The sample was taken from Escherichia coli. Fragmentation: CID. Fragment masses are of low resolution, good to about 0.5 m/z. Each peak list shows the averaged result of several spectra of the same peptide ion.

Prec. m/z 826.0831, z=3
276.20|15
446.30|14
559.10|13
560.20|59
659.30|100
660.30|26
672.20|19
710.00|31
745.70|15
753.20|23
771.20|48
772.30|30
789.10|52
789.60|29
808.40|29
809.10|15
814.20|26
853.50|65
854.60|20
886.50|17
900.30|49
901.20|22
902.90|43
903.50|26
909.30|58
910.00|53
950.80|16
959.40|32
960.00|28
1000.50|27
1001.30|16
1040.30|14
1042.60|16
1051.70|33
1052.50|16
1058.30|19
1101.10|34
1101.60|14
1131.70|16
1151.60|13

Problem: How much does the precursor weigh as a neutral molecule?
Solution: Neutral mass: 2475.227 Da; formula: (m/z − 1.00728) × 3.

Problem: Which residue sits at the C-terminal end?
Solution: Arginine, i.e. R.

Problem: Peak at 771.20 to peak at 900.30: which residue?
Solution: The distance between the peaks is 129.10, which fits the residue mass of glutamate (E), 129.04.

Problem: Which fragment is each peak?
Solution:
| m/z | ion |
|---|---|
| 559.10 | b(6) |
| 560.20 | y(5) |
| 659.30 | y(6) |
| 660.30 | y(6) iso1 |
| 672.20 | b(7) |
| 710.00 | y(13)(2+) |
| 745.70 | y(14)(2+) |
| 753.20 | b(8)-H2O |
| 771.20 | b(8) |
| 772.30 | y(7) |
| 789.10 | y(15)(2+) |
| 853.50 | y(16)(2+) |
| 886.50 | y(8) |
| 900.30 | b(9) |
| 901.20 | b(9) iso1 |
| 902.90 | y(17)(2+) |
| 909.30 | b(18)(2+) |
| 959.40 | y(18)(2+) or b(19)(2+) |
| 1000.50 | y(9) |
| 1040.30 | b(11)-H2O |
| 1042.60 | b(21)-H2O(2+) |
| 1051.70 | b(21)(2+) |
| 1058.30 | b(11) |
| 1101.10 | b(22)(2+) |
| 1131.70 | y(22)(2+) |
| 1151.60 | b(23)(2+) |

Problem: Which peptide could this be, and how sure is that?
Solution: VDTGSVLVESAGETMNNIVNAVTR
Posterior probability: 0.99

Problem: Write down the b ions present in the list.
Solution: b6, b7, b8, b9, b11, b18, b21, b22 and b23.

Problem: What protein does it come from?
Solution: Methyl-accepting chemotaxis protein II (tar, P07017), residues 426 to 449.

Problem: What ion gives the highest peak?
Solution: Peak at m/z 659.30, assigned y(6): the last 6 residues (VNAVTR), charge 1+.

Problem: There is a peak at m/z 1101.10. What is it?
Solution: The ion at m/z 1101.10 is b(22)(2+), corresponding to the first 22 residues (VDTGSVLVESAGETMNNIVNAV), charge 2+.